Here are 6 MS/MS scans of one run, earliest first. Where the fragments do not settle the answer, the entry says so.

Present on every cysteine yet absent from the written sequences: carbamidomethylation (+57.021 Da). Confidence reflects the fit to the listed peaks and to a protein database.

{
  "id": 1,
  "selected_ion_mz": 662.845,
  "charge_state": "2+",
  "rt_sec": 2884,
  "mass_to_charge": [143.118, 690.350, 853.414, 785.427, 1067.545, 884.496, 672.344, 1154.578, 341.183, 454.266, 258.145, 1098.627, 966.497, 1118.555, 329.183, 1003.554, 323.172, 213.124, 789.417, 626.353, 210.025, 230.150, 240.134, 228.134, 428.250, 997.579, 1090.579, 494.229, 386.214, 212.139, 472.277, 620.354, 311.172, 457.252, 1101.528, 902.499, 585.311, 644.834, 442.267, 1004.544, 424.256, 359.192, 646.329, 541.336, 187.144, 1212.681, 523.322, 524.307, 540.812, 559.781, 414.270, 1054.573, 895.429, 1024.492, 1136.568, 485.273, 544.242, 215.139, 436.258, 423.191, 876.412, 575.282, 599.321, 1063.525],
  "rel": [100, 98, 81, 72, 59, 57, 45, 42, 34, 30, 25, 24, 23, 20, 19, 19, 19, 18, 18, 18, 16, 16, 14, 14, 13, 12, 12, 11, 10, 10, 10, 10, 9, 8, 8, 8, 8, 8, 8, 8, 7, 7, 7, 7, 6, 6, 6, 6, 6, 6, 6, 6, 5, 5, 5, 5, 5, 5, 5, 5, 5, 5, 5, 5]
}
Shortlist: unknown
Neutral mass: 1323.675 Da
Seems to contain ions of: INTLVISQAPNR, charge 2, m/z 663.38; its peaks: b2 228.13, b3 329.18, y3 386.21, b4 442.27, y4 457.25, b5 541.34, y5 585.31, y6 672.34, y7 785.43, y8 884.50, y9 997.58, y10 1098.63

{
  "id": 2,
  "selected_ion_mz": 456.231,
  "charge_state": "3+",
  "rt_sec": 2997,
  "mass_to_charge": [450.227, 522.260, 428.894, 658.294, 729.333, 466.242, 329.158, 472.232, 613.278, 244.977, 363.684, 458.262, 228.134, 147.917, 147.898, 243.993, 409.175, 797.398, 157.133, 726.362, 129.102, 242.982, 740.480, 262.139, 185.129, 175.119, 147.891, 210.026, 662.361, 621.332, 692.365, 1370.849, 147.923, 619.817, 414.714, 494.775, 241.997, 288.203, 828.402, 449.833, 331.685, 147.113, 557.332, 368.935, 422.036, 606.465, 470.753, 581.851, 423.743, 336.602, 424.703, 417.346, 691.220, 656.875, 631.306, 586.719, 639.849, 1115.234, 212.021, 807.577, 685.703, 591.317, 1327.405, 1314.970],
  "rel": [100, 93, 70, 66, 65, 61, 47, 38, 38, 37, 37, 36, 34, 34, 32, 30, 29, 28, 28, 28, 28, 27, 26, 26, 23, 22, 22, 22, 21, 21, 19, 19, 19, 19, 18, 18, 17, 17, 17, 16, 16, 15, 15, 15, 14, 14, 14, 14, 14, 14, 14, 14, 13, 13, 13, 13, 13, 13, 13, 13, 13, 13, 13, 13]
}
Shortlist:
  QGFRADAVLM(+15.99)DK, 95%
Chemical formula: C58H95N17O19S | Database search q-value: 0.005 | Neutral mass: 1365.671 Da
Explained peaks:
m/z 147.11: y1
m/z 262.14: y2
m/z 409.18: y3
m/z 522.26: y4
m/z 621.33: y5
m/z 692.37: y6
m/z 619.82: y11++
m/z 129.10: y1-H2O
m/z 458.26: y4-CH4SO
m/z 557.33: y5-CH4SO
m/z 472.23: b4-NH3
m/z 658.29: b6-NH3
m/z 329.16: b6-H2O++
m/z 729.33: b7-NH3
m/z 828.40: b8-NH3
m/z 470.75: b9-H2O++
m/z 450.23: p-H2O+++

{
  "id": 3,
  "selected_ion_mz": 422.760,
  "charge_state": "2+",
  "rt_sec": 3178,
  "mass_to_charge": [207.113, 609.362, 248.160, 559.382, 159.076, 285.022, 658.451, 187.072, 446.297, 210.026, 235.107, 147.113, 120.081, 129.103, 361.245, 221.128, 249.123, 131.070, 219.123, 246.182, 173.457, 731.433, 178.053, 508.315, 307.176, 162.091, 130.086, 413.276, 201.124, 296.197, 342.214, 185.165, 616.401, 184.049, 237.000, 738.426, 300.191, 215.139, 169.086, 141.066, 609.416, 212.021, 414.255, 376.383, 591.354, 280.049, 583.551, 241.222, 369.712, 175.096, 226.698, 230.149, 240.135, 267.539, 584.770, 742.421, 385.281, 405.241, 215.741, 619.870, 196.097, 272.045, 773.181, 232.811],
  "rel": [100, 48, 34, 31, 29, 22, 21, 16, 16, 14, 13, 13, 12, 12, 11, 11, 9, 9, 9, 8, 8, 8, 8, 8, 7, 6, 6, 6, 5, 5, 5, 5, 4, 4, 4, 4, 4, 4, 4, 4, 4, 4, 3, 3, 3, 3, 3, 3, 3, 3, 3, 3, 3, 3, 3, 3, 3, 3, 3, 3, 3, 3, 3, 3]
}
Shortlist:
  DAVISLVK, 85%
Chemical formula: C38H69N9O12 | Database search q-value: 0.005 | Neutral mass: 843.505 Da
Explained peaks:
m/z 147.11: y1
m/z 246.18: y2
m/z 446.30: y4
m/z 559.38: y5
m/z 658.45: y6
m/z 187.07: b2
m/z 129.10: y1-H2O
m/z 130.09: y1-NH3
m/z 215.14: y4-NH3++
m/z 159.08: a2
m/z 300.19: VIS internal
m/z 413.28: VISL internal

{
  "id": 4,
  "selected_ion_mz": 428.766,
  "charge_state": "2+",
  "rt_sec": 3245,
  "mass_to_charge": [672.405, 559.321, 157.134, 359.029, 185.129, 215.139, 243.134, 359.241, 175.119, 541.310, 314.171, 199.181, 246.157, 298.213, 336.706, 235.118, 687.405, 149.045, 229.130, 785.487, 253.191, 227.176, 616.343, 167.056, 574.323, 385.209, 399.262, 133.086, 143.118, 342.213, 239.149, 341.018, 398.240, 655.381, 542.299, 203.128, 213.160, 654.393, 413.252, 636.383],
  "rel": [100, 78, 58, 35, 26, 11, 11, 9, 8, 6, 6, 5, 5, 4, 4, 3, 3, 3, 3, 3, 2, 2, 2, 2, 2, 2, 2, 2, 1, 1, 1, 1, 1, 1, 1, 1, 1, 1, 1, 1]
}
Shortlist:
  ALLEAIAR, 95%
Chemical formula: C38H69N11O11 | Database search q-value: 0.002 | Neutral mass: 855.517 Da
Explained peaks:
m/z 175.12: y1
m/z 246.16: y2
m/z 359.24: y3
m/z 559.32: y5
m/z 672.41: y6
m/z 336.71: y6++
m/z 785.49: y7
m/z 185.13: b2
m/z 298.21: b3
m/z 229.13: y2-NH3
m/z 342.21: y3-NH3
m/z 413.25: y4-NH3
m/z 541.31: y5-H2O
m/z 542.30: y5-NH3
m/z 654.39: y6-H2O
m/z 655.38: y6-NH3
m/z 157.13: a2
m/z 199.18: LL-CO internal
m/z 215.14: LE-CO internal
m/z 227.18: LL internal
m/z 243.13: LE internal
m/z 314.17: LEA internal
m/z 385.21: EAIA internal

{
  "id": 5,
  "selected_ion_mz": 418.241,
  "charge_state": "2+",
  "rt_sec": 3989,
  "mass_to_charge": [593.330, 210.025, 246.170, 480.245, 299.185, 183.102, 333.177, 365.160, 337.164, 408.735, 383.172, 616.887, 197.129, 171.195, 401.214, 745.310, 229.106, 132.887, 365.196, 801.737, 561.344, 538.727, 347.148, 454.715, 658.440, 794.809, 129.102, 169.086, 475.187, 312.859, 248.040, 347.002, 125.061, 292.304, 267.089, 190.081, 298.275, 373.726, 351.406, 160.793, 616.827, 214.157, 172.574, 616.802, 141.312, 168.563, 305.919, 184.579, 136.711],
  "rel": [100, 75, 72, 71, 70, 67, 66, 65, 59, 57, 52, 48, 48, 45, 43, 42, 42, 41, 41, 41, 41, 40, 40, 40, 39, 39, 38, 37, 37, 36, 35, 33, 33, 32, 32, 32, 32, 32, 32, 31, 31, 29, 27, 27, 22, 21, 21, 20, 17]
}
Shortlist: no peptide assigned
Neutral mass: 834.467 Da

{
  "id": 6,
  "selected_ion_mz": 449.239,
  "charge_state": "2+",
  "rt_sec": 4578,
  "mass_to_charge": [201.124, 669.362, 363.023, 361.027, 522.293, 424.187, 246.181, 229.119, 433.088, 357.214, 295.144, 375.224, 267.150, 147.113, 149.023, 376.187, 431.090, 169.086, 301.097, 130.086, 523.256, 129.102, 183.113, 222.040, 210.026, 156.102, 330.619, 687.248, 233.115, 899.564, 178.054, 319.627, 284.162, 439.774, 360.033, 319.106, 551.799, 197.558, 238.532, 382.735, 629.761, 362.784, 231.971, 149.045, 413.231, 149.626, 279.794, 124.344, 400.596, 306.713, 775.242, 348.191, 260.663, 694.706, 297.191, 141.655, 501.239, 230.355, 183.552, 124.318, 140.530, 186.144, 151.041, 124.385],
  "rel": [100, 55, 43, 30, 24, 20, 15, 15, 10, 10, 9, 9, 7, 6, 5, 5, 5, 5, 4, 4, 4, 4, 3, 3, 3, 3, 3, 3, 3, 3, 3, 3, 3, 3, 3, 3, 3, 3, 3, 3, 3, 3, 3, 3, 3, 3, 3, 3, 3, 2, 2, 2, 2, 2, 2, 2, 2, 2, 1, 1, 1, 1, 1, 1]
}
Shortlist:
  DLFFEVK, 90%
Chemical formula: C44H64N8O12 | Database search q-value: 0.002 | Neutral mass: 896.463 Da
Explained peaks:
m/z 147.11: y1
m/z 246.18: y2
m/z 375.22: y3
m/z 522.29: y4
m/z 669.36: y5
m/z 229.12: b2
m/z 376.19: b3
m/z 523.26: b4
m/z 129.10: y1-H2O
m/z 130.09: y1-NH3
m/z 357.21: y3-H2O
m/z 201.12: a2
m/z 348.19: a3
m/z 267.15: FF-CO internal
m/z 295.14: FF internal
m/z 424.19: FFE internal

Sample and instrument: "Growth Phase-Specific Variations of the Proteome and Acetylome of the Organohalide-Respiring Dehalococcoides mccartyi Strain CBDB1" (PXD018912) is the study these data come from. Biological source: Dehalococcoides mccartyi CBDB1. The study examines how the proteome and the lysine acetylome of the organohalide-respiring bacterium Dehalococcoides mccartyi strain CBDB1 change across growth phases when it grows on 1,2,3-trichlorobenzene. Triplicate cultures were harvested in exponential and stationary phase. A second experiment also covered the inoculum and a control culture without electron acceptor, alongside transcript quantification of reductive dehalogenase genes. Proteins were subjected to digestion with trypsin.